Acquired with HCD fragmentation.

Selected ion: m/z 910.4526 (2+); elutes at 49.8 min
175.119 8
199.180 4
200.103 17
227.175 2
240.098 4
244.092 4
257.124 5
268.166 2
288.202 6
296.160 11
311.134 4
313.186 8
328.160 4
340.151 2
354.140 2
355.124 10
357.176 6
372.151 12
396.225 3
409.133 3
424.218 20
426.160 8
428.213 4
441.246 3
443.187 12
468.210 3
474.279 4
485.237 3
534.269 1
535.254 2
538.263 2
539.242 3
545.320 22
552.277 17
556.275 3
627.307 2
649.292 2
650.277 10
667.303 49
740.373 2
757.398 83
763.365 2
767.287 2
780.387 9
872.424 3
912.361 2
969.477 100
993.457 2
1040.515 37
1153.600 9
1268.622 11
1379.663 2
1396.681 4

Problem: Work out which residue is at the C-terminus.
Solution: Arginine (R)

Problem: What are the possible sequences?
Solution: [Gln->pyro-Glu]-QIAQQDLAPDPDAWLR
Match probability: 0.99

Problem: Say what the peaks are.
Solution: y1 175.12 | internal AQ 200.10 | internal QD 244.09 | internal QQ 257.12 | a3 268.17 | y2 288.20 | b3 296.16 | internal IAQ 313.19 | internal AQQ 328.16 | internal QDL 357.18 | internal QQD 372.15 | a4 396.23 | b4 424.22 | internal QDLA 428.21 | internal IAQQ 441.25 | internal AQQD 443.19 | y3 474.28 | internal QQDL 485.24 | b5-H2O 534.27 | b5-NH3 535.25 | y4 545.32 | b5 552.28 | b6-H2O 649.29 | b6-NH3 650.28 | b6 667.30 | y6-NH3 740.37 | y6 757.40 | b7-NH3 763.37 | b7 780.39 | y7 872.42 | y8 969.48 | y9 1040.52 | y10 1153.60 | y11 1268.62 | y12-NH3 1379.66 | y12 1396.68

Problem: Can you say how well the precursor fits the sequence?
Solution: That is an error of +0.3 ppm, since the calculated m/z is 910.4523.

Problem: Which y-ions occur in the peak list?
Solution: y1, y2, y3, y4, y6, y7, y8, y9, y10, y11 and y12.